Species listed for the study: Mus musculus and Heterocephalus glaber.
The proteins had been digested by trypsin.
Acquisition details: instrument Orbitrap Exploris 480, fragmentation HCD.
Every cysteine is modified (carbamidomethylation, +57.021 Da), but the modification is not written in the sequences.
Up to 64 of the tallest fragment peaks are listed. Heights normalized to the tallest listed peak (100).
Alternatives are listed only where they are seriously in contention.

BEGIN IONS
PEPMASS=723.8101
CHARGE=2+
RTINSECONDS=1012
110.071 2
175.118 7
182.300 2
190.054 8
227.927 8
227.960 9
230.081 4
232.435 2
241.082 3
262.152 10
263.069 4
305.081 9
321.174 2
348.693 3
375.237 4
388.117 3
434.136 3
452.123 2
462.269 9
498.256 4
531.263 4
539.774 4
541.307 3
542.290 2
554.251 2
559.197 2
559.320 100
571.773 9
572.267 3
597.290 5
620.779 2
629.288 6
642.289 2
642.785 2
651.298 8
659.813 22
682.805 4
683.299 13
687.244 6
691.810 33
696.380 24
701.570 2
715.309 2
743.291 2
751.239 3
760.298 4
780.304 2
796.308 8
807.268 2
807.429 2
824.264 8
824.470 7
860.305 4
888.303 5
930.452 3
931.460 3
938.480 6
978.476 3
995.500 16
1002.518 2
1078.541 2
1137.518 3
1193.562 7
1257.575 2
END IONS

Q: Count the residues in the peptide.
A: It contains 12 residues.

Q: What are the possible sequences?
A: [Acetyl]-M[Oxidation]DM[Oxidation]GNQHPSISR
Match confidence: 99%

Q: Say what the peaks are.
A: 110.071 -> immonium H, 175.118 -> y1, 190.054 -> b1, 241.082 -> b2-CH4SO, 262.152 -> y2, 263.069 -> int. DM[Oxidation], 305.081 -> b2, 348.693 -> y6++, 375.237 -> y3, 388.117 -> b3-CH4SO, 434.136 -> int. DM[Oxidation]GN, 452.123 -> b3, 462.269 -> y4, 498.256 -> y9++, 539.774 -> y10-CH4SO++, 541.307 -> y5-H2O, 542.290 -> y5-NH3, 559.320 -> y5, 571.773 -> y10++, 597.290 -> y11-CH4SO++, 620.779 -> y11-NH3++, 629.288 -> y11++, 687.244 -> b6-CH4SO, 691.810 -> p-CH4SO++, 696.380 -> y6, 751.239 -> b6, 860.305 -> a7, 888.303 -> b7, 938.480 -> y8, 978.476 -> y9-NH3, 995.500 -> y9, 1078.541 -> y10-CH4SO, 1193.562 -> y11-CH4SO, 1257.575 -> y11

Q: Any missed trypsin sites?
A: None.

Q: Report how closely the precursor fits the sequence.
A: Theoretical m/z = 723.8087, thus error = +2.0 ppm.

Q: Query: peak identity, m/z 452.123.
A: The annotation at m/z 452.123 is b3, which stands for the first 3 residues (MDM), charge 1+.

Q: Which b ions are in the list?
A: b1, b2, b3, b6 and b7.